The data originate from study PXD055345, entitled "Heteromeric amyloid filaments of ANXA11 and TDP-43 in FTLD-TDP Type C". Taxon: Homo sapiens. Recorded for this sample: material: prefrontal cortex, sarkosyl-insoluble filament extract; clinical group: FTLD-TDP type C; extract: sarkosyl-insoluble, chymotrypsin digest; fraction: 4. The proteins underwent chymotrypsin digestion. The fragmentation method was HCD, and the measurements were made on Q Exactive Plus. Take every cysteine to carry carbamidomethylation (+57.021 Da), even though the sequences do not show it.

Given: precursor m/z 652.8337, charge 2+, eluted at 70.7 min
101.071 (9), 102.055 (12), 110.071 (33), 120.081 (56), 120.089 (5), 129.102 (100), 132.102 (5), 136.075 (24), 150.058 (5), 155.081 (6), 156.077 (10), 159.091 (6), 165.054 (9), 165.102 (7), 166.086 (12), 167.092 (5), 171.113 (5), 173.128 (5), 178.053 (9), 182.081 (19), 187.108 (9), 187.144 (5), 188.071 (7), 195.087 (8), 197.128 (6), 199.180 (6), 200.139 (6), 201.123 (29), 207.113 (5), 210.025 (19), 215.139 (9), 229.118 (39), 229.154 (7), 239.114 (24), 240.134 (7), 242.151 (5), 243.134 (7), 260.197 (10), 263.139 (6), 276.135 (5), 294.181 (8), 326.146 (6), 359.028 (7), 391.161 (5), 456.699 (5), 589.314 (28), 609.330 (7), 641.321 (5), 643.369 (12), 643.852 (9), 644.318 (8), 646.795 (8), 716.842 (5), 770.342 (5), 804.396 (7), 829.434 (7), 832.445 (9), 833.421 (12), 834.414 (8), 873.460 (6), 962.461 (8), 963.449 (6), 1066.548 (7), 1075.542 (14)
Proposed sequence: THSFPEALQKF
Probability: 99%
Formula: C61H89N15O17
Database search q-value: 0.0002
From protein: NAD kinase 2, mitochondrial (NADK2, Q4G0N4)
Protein positions: 199-209
Precursor neutral mass: 1303.653 Da
Order not shown by the fragments: T1-H2, P5-A7, L8-Q9
Peaks accounted for:
101.071 9 imm. Q
102.055 12 imm. E
110.071 33 imm. H
120.081 56 imm. F
120.089 5 unassigned
129.102 100 unassigned
132.102 5 unassigned
136.075 24 unassigned
150.058 5 unassigned
155.081 6 unassigned
156.077 10 unassigned
159.091 6 unassigned
165.054 9 unassigned
165.102 7 unassigned
166.086 12 y1
167.092 5 unassigned
171.113 5 unassigned
173.128 5 unassigned
178.053 9 unassigned
182.081 19 unassigned
187.108 9 unassigned
187.144 5 unassigned
188.071 7 unassigned
195.087 8 unassigned
197.128 6 unassigned
199.180 6 unassigned
200.139 6 unassigned
201.123 29 unassigned
207.113 5 unassigned
210.025 19 unassigned
215.139 9 unassigned
229.118 39 unassigned
229.154 7 unassigned
239.114 24 b2
240.134 7 unassigned
242.151 5 unassigned
243.134 7 unassigned
260.197 10 unassigned
263.139 6 unassigned
276.135 5 unassigned
294.181 8 y2
326.146 6 b3
359.028 7 unassigned
391.161 5 unassigned
456.699 5 unassigned
589.314 28 unassigned
609.330 7 unassigned
641.321 5 unassigned
643.369 12 unassigned
643.852 9 unassigned
644.318 8 precursor-NH3++
646.795 8 unassigned
716.842 5 unassigned
770.342 5 b7
804.396 7 unassigned
829.434 7 unassigned
832.445 9 y7
833.421 12 unassigned
834.414 8 unassigned
873.460 6 unassigned
962.461 8 unassigned
963.449 6 unassigned
1066.548 7 y9
1075.542 14 unassigned